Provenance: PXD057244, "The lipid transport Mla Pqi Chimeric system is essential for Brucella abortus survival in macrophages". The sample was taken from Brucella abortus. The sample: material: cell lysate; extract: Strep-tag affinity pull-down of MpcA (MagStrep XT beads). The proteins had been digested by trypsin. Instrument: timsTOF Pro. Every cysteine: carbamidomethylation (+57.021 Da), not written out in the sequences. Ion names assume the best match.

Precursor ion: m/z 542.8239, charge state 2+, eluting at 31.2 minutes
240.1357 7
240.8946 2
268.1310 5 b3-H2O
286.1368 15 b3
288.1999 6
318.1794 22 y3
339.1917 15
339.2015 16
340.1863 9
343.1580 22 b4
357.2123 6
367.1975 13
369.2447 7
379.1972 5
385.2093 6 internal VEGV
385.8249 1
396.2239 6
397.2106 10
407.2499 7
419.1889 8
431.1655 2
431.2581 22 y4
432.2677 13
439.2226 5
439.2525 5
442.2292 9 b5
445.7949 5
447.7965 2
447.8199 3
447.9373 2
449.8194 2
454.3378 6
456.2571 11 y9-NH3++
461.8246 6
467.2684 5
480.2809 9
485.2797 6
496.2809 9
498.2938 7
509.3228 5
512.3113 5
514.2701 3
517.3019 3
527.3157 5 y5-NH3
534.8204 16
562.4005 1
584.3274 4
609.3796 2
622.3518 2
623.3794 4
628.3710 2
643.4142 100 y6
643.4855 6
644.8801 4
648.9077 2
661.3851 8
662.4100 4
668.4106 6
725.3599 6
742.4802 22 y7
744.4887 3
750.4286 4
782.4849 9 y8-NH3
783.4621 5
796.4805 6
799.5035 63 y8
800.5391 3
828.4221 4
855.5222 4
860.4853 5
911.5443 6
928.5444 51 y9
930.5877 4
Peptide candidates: {"GVEGVVILNGK": "99%"}
PTMs: none; Molecular formula: C48H85N13O15; Monoisotopic mass: 1083.6288 Da; Backbone bonds with an ion: 6 of 10; Source protein: Acetylglutamate kinase (argB, Q576T8)